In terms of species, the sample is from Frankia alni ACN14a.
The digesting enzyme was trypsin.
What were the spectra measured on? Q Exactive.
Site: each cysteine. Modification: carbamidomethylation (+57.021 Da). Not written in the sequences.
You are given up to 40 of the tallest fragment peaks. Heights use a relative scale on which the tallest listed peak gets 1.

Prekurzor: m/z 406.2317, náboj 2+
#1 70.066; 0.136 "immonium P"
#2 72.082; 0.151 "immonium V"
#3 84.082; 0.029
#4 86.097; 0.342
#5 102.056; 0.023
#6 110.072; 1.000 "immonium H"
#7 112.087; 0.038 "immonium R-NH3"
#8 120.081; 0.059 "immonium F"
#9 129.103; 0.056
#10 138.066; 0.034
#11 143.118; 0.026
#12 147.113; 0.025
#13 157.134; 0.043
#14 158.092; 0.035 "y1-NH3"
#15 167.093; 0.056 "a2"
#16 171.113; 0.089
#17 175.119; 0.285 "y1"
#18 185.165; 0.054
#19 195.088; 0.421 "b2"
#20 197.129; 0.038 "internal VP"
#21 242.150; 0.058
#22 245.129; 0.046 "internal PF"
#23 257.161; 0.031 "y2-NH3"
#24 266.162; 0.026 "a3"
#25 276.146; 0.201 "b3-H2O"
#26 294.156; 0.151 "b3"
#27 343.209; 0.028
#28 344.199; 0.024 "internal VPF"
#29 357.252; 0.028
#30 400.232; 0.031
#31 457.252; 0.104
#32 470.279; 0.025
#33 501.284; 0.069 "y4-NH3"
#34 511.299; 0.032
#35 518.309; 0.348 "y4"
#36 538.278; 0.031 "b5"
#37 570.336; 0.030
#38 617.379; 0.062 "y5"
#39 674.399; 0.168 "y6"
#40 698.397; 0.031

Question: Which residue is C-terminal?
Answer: R (arginine).

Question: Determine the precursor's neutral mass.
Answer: The calculation (m/z − 1.00728) × 2 returns 810.449 Da.

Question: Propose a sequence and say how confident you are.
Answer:
* HGVPFVR (confidence 99%)

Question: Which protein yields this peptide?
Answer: Uridine phosphorylase (FRAAL4002, Q0RIM4), residues 149 to 155.

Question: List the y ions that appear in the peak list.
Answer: y1, y4, y5 and y6.

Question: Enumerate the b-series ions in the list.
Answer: b2, b3 and b5.